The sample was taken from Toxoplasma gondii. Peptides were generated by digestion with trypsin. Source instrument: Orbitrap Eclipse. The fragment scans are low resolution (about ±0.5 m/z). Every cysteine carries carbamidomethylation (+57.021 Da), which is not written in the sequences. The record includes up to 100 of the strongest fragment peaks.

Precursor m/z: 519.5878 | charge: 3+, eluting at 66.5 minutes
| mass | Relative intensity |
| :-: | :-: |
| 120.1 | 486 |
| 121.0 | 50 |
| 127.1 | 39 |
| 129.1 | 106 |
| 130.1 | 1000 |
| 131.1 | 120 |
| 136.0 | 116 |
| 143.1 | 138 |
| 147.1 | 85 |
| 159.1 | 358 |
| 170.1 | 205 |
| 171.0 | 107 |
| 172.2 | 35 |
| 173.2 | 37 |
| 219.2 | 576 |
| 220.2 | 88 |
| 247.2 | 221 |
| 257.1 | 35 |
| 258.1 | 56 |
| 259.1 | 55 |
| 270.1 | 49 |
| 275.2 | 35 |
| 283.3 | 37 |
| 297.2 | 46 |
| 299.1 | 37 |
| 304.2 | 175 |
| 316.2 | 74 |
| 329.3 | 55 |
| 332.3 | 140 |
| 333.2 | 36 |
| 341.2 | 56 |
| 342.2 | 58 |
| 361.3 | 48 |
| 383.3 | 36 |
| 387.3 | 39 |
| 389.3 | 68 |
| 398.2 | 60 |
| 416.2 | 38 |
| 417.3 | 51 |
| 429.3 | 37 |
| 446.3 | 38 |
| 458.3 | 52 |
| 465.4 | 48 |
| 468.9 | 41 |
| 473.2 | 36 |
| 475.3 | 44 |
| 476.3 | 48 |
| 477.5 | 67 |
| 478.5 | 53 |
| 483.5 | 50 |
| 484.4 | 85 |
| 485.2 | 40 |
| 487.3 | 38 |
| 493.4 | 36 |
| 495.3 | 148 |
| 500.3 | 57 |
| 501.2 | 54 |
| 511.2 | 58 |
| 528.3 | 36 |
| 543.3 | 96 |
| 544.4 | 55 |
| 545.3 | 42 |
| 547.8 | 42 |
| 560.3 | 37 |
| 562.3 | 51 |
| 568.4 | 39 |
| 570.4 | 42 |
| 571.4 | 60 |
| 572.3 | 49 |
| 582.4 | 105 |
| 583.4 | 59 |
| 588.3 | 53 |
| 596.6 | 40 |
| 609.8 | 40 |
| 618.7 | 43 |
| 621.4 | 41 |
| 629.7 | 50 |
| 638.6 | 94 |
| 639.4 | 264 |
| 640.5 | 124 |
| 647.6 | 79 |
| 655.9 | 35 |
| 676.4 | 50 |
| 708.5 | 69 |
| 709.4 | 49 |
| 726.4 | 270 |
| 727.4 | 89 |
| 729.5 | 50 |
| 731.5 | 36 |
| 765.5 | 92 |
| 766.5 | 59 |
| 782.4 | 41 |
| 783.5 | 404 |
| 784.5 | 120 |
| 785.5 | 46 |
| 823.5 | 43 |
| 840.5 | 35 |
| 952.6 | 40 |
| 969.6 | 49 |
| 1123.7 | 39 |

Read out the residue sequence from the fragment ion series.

The precursor is at m/z 519.5878, its charge is 3+, and its neutral mass is 1555.742 Da.

y series read C-terminus first; origin at water plus a proton (19.018):
y1 147.1: +128.1 = K/Q
y2 275.2: +128.1 = K/Q
y3 332.3: +57.1 = G
y4 495.3: +163.0 = Y
y5 582.4: +87.1 = S
y6 639.4: +57.0 = G
y7 726.4: +87.0 = S
y8 783.5: +57.1 = G
y9 969.6: +186.1 = W
Last y ion to MH+: 587.1 = an unresolved gap

b-ion ladder, read starting at the N-terminus, from a single proton (1.007):
b2 247.2: +246.2 = maybe D + M, or F + V, or M(+15.99) + V; order not shown
b3 304.2: +57.0 = G
b4 417.3: +113.1 = L/I
b6 588.3: +171.0 = maybe G + N; order not shown

These singly charged ions give only part of the sequence: {246.2}GL{171.0}WGSGSYG(K/Q)(K/Q). L is written for L/I.

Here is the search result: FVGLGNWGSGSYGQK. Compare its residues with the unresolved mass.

FV weighs 246.137, for the gap of 246.2.
GN weighs 171.064, for the gap of 171.0.
Calculated mass 1555.742 Da; observed 1555.742 Da.

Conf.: almost certain, 99%
Peaks accounted for: y1 +K 147.1, y2 +Q 275.2, y3 +G 332.3, y4 +Y 495.3, y5 +S 582.4, y6 +G 639.4, y7 +S 726.4, y8 +G 783.5, y9 +W 969.6, y13 2+ 655.9, b2 +FV 247.2, b3 +G 304.2, b4 +L 417.3, b6 +GN 588.3, y1-NH3 130.1, y6-H2O 621.4, b6-H2O 570.4, a2 219.2, y1-H2O or y2-H2O 2+ 129.1, imm(F) 120.1, imm(Y) 136.0, imm(W) 159.1, y6 13C 640.5, y7 13C 727.4, y8 13C 784.5